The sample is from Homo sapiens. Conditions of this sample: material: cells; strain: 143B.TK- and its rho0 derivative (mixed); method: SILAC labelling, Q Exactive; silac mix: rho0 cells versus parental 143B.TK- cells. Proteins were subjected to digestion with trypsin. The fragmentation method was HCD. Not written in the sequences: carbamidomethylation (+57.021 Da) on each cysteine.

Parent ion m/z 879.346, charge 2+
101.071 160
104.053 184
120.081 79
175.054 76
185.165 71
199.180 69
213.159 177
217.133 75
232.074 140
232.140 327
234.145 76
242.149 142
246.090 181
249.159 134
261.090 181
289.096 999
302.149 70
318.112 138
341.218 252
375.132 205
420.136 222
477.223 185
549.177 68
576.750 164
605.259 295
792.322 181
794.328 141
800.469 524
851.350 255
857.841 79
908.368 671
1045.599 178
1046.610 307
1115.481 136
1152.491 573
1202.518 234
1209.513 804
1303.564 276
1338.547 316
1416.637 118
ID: [Carbamyl]-MGGMEGPFGGGMENMGR 0.99
Modified residues: carbamylation on the N-terminus | Formula: C69H108N22O24S4 | Monoisotopic mass: 1756.6790 Da | Bonds covered: 11 of 16 | Order taken from the database: P7-F8, G11-E13, N14-M15, G16-R17
Explained peaks:
101.071 160 unknown
104.053 184 immonium M
120.081 79 immonium F
175.054 76 b1
185.165 71 unknown
199.180 69 unknown
213.159 177 unknown
217.133 75 unknown
232.074 140 b2
232.140 327 y2
234.145 76 unknown
242.149 142 unknown
246.090 181 internal NM
249.159 134 unknown
261.090 181 internal ME
289.096 999 b3
302.149 70 internal GPF
318.112 138 internal GME
341.218 252 unknown
375.132 205 internal MEN
420.136 222 b4
477.223 185 y4
549.177 68 b5
576.750 164 y11^2
605.259 295 y12^2
792.322 181 y16^2
794.328 141 y7
800.469 524 unknown
851.350 255 y8
857.841 79 unknown
908.368 671 y9
1045.599 178 unknown
1046.610 307 unknown
1115.481 136 unknown
1152.491 573 y11
1202.518 234 unknown
1209.513 804 y12
1303.564 276 unknown
1338.547 316 y13
1416.637 118 unknown